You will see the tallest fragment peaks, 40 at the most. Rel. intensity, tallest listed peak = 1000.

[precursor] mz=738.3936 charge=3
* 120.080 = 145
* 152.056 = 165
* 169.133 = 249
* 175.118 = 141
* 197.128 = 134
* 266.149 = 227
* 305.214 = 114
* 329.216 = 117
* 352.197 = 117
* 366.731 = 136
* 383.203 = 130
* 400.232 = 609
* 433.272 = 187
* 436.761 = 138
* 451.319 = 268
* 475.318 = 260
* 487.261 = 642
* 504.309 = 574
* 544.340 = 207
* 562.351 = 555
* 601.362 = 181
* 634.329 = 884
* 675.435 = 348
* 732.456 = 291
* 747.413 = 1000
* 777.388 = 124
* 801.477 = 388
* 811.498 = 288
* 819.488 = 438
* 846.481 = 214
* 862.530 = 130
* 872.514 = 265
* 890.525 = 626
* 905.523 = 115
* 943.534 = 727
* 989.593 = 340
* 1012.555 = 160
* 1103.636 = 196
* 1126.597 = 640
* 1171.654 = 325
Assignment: [TMTpro]-GLSLGSAVNS[Phospho]PVLFSPAGR [near certain, 99%]
Modified residues: a TMTpro tag on the N-terminus and phosphorylation on S10
Molecular formula: C89[13C]7H159N24[15N]2O31P
Calculated monoisotopic mass: 2212.1578 Da
Precursor mass error: +0.5 ppm
Bonds covered: 15 of 18
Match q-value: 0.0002
Source protein: Nuclear pore complex protein Nup133 (Nup133, Q8R0G9)
Position in protein: 35-53
Precursor neutral mass: 2212.159 Da
Residues whose order the peaks leave open: G1-L2, P16-G18
Annotation: Imm-F 120.08; PV-CO internal 169.13; y1 175.12; PV internal 197.13; cleaved tag 305.21; y4-NH3 383.20; y4 400.23; b2 475.32; y5 487.26; b3-H2O 544.34; b3 562.35; y6 634.33; b4 675.44; b5 732.46; y7 747.41; b6-H2O 801.48; b6 819.49; y8 846.48; a7 862.53; b7-H2O 872.51; b7 890.53; y9 943.53; b8 989.59; y10-H3PO4 1012.56; b9 1103.64; y11-H3PO4 1126.60

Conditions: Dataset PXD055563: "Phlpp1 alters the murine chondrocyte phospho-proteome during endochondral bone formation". The sample was taken from Mus musculus. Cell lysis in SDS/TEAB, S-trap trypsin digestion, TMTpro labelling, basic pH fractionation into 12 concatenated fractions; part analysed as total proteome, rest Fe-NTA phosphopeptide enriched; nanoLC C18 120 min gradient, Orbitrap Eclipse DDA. The sample: material: chondrocytes; extract: phosphopeptide enriched (Fe-NTA); fraction: 08. Protease for the digest: trypsin.